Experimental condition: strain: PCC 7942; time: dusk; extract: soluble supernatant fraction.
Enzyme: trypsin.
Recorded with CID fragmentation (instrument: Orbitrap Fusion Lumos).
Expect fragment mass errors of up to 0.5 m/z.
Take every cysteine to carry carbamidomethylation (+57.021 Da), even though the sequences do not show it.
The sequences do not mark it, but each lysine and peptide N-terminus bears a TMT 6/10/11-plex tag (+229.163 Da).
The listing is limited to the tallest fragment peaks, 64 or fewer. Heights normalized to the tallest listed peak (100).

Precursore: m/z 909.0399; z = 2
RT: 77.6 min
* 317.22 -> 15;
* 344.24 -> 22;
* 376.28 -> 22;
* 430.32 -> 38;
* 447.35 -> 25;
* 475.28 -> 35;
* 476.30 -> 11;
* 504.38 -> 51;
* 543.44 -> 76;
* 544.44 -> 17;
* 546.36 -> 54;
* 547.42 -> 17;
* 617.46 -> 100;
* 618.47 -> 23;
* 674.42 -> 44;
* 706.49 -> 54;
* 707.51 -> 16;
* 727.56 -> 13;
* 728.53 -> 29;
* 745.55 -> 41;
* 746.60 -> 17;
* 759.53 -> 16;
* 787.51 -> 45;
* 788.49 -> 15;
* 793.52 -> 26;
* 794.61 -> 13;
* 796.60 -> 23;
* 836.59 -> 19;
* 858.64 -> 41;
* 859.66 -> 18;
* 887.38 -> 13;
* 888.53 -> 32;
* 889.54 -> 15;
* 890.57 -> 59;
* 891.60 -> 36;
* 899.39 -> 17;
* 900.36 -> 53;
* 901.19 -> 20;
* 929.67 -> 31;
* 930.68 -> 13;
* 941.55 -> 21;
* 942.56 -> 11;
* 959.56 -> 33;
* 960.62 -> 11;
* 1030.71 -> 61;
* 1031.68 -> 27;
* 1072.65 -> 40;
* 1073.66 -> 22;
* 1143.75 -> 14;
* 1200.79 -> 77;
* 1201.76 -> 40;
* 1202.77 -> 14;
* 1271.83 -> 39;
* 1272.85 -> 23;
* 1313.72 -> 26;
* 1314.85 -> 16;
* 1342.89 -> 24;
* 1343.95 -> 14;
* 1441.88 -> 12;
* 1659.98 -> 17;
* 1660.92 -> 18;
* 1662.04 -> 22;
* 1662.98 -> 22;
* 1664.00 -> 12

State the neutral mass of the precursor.
1816.065 Da, i.e. (m/z − 1.00728) × 2.

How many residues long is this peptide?
14 residues long.

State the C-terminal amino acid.
K, lysine.

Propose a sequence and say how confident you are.
NMAAGLTAIQLGAK
ID confidence: 99%

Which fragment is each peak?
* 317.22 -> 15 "none";
* 344.24 -> 22 "b1";
* 376.28 -> 22 "y1";
* 430.32 -> 38 "y2-17";
* 447.35 -> 25 "y2 or a2";
* 475.28 -> 35 "b2";
* 476.30 -> 11 "b2+i";
* 504.38 -> 51 "y3";
* 543.44 -> 76 "none";
* 544.44 -> 17 "none";
* 546.36 -> 54 "b3";
* 547.42 -> 17 "b3+i";
* 617.46 -> 100 "y4";
* 618.47 -> 23 "y4+i";
* 674.42 -> 44 "b5";
* 706.49 -> 54 "none";
* 707.51 -> 16 "none";
* 727.56 -> 13 "y5-18";
* 728.53 -> 29 "y5-17 or y13-18(2+)";
* 745.55 -> 41 "y5";
* 746.60 -> 17 "y5+i";
* 759.53 -> 16 "a6";
* 787.51 -> 45 "b6";
* 788.49 -> 15 "b6+i";
* 793.52 -> 26 "none";
* 794.61 -> 13 "none";
* 796.60 -> 23 "none";
* 836.59 -> 19 "none";
* 858.64 -> 41 "y6";
* 859.66 -> 18 "y6+i";
* 887.38 -> 13 "none";
* 888.53 -> 32 "b7";
* 889.54 -> 15 "b7+i";
* 890.57 -> 59 "none";
* 891.60 -> 36 "none";
* 899.39 -> 17 "none";
* 900.36 -> 53 "parent-18(2+)";
* 901.19 -> 20 "none";
* 929.67 -> 31 "y7";
* 930.68 -> 13 "y7+i";
* 941.55 -> 21 "b8-18";
* 942.56 -> 11 "none";
* 959.56 -> 33 "b8";
* 960.62 -> 11 "b8+i";
* 1030.71 -> 61 "y8";
* 1031.68 -> 27 "y8+i";
* 1072.65 -> 40 "b9";
* 1073.66 -> 22 "b9+i";
* 1143.75 -> 14 "y9";
* 1200.79 -> 77 "y10";
* 1201.76 -> 40 "y10+i";
* 1202.77 -> 14 "none";
* 1271.83 -> 39 "y11";
* 1272.85 -> 23 "y11+i";
* 1313.72 -> 26 "b11";
* 1314.85 -> 16 "b11+i";
* 1342.89 -> 24 "y12";
* 1343.95 -> 14 "y12+i";
* 1441.88 -> 12 "b13";
* 1659.98 -> 17 "none";
* 1660.92 -> 18 "none";
* 1662.04 -> 22 "none";
* 1662.98 -> 22 "none";
* 1664.00 -> 12 "none"

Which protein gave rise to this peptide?
3-oxoacyl-[acyl-carrier-protein] synthase 2 (Synpcc7942_0537, Q31QV0), residues 144 to 157.

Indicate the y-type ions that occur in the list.
y1, y3, y4, y5, y6, y7, y8, y9, y10, y11 and y12.

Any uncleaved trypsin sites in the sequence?
Count: 0.